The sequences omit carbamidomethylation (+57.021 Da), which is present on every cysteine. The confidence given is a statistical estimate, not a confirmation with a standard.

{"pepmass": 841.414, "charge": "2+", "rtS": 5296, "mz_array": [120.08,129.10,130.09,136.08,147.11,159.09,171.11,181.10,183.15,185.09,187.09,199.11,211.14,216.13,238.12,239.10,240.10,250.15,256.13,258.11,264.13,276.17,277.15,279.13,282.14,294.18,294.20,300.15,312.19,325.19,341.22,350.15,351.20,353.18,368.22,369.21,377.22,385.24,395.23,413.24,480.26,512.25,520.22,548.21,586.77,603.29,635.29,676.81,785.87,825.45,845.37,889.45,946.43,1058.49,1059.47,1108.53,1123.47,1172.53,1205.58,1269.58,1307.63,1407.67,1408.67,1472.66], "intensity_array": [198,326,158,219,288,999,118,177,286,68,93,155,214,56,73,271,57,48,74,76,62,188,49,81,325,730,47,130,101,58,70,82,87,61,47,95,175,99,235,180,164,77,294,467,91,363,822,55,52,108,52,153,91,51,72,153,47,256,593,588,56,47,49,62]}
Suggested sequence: LPTTPPESM(+15.99)TVSMFK
ID confidence: 0.98
Formula: C74H120N16O24S2; Theoretical neutral mass: 1680.8103 Da; Precursor neutral mass: 1680.813 Da
Assignments: {"y11++": 635.29, "y2": 294.18, "y11-CH4SO": 1205.58, "y11": 1269.58, "y11-CH4SO++": 603.29, "y1-H2O": 129.10, "internal PTT-H2O": 282.14, "y1": 147.11, "a2": 183.15, "y10": 1172.53, "b4-H2O": 395.23, "b2": 211.14, "immonium F": 120.08, "y2-H2O": 276.17, "b4": 413.24, "y1-NH3": 130.09, "y10-CH4SO": 1108.53, "internal PTT": 300.15, "b3": 312.19, "a4": 385.24, "y10++": 586.77, "y8": 946.43, "y4": 512.25, "y12-H2O++": 676.81, "y2-NH3": 277.15, "y13-CH4SO M+1": 1408.67, "y13-CH4SO": 1407.67}

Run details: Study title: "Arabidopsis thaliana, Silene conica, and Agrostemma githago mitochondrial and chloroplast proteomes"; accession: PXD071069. Recorded for this sample: organism: Arabidopsis thaliana; strain: Col-0; material: purified chloroplasts from rosette leaves; time: about 9 weeks after sowing; medium: potting mix, short day (10 h light); extract: PreOmics iST lysis, S-trap tryptic digest. Digestion was done with trypsin. Spectra from Q Exactive HF, fragmentation method HCD.